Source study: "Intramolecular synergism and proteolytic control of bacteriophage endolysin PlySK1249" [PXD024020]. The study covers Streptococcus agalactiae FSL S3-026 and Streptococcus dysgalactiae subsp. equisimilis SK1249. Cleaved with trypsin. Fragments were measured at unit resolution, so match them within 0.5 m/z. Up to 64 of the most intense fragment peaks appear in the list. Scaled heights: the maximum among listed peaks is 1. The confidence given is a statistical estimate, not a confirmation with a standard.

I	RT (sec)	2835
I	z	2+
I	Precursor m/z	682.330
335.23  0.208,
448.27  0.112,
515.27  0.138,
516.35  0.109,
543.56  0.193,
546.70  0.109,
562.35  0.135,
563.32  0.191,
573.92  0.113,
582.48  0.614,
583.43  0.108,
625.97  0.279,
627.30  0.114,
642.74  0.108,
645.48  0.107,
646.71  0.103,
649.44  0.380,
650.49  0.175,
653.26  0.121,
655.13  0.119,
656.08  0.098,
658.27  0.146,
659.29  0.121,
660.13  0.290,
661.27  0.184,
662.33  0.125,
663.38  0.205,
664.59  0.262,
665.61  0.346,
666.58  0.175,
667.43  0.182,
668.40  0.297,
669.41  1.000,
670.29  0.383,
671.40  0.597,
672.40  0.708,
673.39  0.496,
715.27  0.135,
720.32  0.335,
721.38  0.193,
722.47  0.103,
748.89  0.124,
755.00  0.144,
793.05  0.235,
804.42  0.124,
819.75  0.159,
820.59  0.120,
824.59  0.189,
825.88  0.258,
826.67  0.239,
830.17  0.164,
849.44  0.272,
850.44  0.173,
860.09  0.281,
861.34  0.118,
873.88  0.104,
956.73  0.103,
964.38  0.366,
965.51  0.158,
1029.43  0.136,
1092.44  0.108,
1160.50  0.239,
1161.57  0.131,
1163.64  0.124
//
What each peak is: {"335.23": "y3", "448.27": "y4", "515.27": "b5", "562.35": "y5", "582.48": "y11++", "625.97": "y12++", "627.30": "b6-NH3", "649.44": "y6", "650.49": "y6 13C", "715.27": "b7", "720.32": "y7", "721.38": "y7 13C", "849.44": "y8", "850.44": "y8 13C", "964.38": "y9", "965.51": "y9 13C", "1029.43": "b10", "1092.44": "y10", "1160.50": "b11", "1161.57": "b11 13C", "1163.64": "y11"}
Peptide: ISAQDEASNLMGK
Match confidence: firm, 99%
Modifications: none
Calculated mass: 1362.6449 Da
Matched intensity: 32%
Taxon: Streptococcus agalactiae
Observed mass: 1362.645 Da
Residues the ladder does not order: G12-K13